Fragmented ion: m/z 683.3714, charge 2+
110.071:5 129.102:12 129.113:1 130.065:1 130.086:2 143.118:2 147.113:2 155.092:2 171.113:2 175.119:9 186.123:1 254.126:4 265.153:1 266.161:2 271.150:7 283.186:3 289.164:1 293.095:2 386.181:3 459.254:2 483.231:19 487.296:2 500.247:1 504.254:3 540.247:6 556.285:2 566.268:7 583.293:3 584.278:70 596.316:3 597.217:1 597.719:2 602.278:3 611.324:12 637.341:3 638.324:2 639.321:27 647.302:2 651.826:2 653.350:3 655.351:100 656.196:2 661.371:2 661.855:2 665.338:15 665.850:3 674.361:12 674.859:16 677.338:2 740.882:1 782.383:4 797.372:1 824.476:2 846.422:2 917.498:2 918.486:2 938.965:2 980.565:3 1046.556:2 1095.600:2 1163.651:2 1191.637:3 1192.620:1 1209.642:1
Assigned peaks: y1 (175.119); y5 (487.296); y8 (824.476); y10 (980.565); y11 (1095.600); b3 (271.150); b4 (386.181); b11²⁺ (504.254); b13 (1191.637); b13²⁺ (596.316); b3-NH3 (254.126); precursor-H2O²⁺ (674.361); precursor-NH3²⁺ (674.859); H immonium (110.071); R immonium (129.113)
Call: GGRDGVTHVAGLAR
Assignment confidence: 90%
Other contenders: n/a
Monoisotopic mass: 1364.7273 Da | Explained intensity: 18% | Bonds covered: 6 of 13 | Protein: AsmA-like C-terminal domain-containing protein (Amuc_1323, B2UKM4) | Taxon: Akkermansia muciniphila

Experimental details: The sample was obtained from Akkermansia muciniphila ATCC BAA-835. Sample details: strain: MucT (ATCC BAA-835); material: cells; medium: basal medium; treatment: vehicle control; time: 21 h. Proteins were proteolysed with trypsin. Instrument used: Orbitrap Exploris 480. Fragmentation used: HCD.